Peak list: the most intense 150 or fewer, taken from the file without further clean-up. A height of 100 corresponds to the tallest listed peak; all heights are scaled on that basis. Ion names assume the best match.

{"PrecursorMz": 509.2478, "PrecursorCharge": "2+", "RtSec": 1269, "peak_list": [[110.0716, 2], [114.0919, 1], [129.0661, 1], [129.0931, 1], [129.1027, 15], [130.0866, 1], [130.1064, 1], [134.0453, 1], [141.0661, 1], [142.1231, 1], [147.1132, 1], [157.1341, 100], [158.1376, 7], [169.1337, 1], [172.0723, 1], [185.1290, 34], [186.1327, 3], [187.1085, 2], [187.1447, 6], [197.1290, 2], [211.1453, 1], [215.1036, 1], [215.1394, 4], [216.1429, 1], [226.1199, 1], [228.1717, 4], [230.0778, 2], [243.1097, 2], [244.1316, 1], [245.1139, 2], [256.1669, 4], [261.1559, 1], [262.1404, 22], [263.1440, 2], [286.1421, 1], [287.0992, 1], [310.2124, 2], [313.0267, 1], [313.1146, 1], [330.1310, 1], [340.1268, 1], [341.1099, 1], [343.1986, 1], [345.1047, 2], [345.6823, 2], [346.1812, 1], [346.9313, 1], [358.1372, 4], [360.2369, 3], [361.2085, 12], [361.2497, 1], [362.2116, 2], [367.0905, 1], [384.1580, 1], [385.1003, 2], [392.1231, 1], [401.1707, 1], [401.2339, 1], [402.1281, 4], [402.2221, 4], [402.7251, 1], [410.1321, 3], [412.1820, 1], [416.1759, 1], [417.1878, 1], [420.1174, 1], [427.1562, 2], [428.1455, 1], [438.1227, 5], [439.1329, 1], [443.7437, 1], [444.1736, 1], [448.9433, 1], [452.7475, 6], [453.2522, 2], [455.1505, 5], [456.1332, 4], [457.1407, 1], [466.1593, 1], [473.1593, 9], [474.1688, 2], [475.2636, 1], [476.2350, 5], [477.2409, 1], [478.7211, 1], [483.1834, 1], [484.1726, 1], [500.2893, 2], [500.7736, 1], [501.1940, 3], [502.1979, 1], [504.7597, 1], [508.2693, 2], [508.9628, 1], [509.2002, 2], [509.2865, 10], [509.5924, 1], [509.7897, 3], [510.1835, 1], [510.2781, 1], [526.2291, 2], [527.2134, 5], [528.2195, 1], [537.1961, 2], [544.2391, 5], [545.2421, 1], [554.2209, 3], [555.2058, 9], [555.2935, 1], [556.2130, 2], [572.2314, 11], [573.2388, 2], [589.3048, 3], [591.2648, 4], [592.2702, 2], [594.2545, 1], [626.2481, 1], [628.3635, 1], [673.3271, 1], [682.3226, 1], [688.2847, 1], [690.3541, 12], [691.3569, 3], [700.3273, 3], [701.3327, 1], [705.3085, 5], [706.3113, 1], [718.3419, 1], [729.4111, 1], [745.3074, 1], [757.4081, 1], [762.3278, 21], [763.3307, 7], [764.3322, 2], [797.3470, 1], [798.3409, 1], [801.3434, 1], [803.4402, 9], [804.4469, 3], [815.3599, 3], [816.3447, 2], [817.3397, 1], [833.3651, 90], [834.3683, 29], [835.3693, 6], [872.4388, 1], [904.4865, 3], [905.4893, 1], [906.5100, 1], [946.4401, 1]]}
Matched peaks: 157.1341 a2+; 833.3651 y8+; 185.1290 b2+; 834.3683 y8+ iso1; 262.1404 y2+; 762.3278 y7+; 361.2085 y3+; 763.3307 y7+ iso1; 158.1376 a2+ iso1; 835.3693 y8+ iso2; 705.3085 y6+; 476.2350 y4+; 228.1717 a3+; 358.1372 int. AGND; 402.1281 int. GNDD; 256.1669 b3+; 591.2648 y5+; 815.3599 y8-H2O+; 186.1327 b2+ iso1; 816.3447 y8-NH3+; 345.1047 int. NDD; 245.1139 y2-NH3+; 230.0778 int. ND; 243.1097 int. AGN; 764.3322 y7+ iso2; 362.2116 y3+ iso1; 187.1085 int. DV-CO; 263.1440 y2+ iso1; 592.2702 y5+ iso1; 330.1310 int. DDV; 129.0661 int. AG; 287.0992 int. GND; 444.1736 int. NDDV; 706.3113 y6+ iso1; 215.1036 int. DV; 417.1878 y8++; 745.3074 y7-NH3+; 172.0723 int. GN; 134.0453 y1+; 477.2409 y4+ iso1; 244.1316 y2-H2O+; 946.4401 y9+; 343.1986 y3-H2O+; 688.2847 y6-NH3+
Call: AIAGNDDVKD, 99%
PTMs: none | Explained intensity: 65% | Protein's organism: Homo sapiens | Measured neutral mass: 1016.481 Da | Order not fixed by the main ion series: none

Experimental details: The biological material was derived from Homo sapiens. Fragmentation by HCD.